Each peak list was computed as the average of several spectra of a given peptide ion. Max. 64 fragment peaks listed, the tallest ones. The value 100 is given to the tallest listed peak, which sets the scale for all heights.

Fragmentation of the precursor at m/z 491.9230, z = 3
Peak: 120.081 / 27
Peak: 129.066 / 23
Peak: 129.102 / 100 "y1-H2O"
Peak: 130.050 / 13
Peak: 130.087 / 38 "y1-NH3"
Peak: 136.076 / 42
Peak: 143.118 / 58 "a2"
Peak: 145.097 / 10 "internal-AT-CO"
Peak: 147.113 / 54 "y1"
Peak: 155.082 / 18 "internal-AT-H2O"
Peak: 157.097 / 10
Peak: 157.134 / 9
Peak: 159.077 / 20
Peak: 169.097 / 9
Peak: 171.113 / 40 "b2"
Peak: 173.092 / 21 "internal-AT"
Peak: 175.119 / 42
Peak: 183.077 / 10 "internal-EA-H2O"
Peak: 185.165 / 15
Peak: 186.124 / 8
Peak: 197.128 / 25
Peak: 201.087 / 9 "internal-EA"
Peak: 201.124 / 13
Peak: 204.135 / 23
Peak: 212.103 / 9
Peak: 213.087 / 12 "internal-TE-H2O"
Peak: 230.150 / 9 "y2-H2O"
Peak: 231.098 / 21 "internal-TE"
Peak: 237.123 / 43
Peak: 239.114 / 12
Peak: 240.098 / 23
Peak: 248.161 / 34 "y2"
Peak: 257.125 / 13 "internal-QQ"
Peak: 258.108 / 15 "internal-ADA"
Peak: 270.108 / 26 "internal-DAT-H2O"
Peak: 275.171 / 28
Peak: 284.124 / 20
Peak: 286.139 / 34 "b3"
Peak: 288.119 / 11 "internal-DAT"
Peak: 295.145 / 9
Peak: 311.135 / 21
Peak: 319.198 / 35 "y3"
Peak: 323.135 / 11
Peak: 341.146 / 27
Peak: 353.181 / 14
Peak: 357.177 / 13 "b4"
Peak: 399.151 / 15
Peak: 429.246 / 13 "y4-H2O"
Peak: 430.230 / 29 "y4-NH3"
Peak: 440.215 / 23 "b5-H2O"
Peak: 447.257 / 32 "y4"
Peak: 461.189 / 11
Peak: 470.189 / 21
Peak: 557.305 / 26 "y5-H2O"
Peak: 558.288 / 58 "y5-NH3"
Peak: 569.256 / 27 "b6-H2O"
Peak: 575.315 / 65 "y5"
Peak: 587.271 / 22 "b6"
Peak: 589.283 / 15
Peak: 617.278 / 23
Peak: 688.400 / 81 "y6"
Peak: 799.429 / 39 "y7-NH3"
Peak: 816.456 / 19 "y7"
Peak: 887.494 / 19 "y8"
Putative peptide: VADATEAQIQQATK (99%)
Formula: C61H104N18O24; Source protein: Cytochrome bd-I ubiquinol oxidase subunit 1 (cydA, P0ABJ9); Taxon: Escherichia coli; Stretches of unproven order: V1-A2, T5-E6

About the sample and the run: Organism of origin: Escherichia coli. Fragmentation was carried out by HCD.